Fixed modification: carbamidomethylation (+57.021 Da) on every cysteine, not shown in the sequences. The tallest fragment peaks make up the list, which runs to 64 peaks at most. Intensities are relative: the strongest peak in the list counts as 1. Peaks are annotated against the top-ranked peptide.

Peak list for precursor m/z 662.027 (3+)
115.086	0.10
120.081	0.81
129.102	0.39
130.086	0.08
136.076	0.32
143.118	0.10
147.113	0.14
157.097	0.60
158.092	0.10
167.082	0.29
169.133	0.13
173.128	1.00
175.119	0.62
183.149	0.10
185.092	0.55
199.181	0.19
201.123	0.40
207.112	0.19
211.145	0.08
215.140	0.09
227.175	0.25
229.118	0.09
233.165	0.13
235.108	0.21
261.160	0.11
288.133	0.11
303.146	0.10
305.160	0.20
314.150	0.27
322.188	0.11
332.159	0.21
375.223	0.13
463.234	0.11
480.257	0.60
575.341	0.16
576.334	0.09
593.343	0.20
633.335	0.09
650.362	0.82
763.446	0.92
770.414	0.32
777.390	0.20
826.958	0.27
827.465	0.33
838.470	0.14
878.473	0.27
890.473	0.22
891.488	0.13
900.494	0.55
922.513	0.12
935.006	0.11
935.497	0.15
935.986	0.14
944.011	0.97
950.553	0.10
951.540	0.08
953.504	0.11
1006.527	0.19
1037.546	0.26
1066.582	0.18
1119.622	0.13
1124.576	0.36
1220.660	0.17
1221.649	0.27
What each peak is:
mz,ion
175.119,y1
322.188,y2
480.257,y4
593.343,y5
650.362,y6
763.446,y7
878.473,y8
1006.527,y9
1119.622,y10
1220.660,y11
770.414,y13 2+
826.958,y14 2+
900.494,y15 2+
944.011,y16 2+
185.092,b2
332.159,b3
158.092,y1-NH3
305.160,y2-NH3
463.234,y4-NH3
633.335,y6-NH3
891.488,y15-H2O 2+
935.006,y16-H2O 2+
935.497,y16-NH3 2+
167.082,b2-H2O
314.150,b3-H2O
157.097,a2
201.123,internal DL-CO
207.112,internal SF-CO
215.140,internal TI
229.118,internal DL
233.165,internal FL-CO
235.108,internal SF
261.160,internal FL
120.081,immonium F
136.076,immonium Y
827.465,y14 2+ isotope
Top candidate: PSFLYRTIQDLGIGTFR
How sure: near certain, 99%
Elemental formula: C92H142N24O25
Calculated mass: 1983.0578 Da
Intensity explained: 69%
Backbone bonds with an ion: 14 of 16
Stretches of unproven order: Y5-R6, G14-T15

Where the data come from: Conditions of this sample: run type: standard. Frag. method: HCD. Source: synthetic peptides.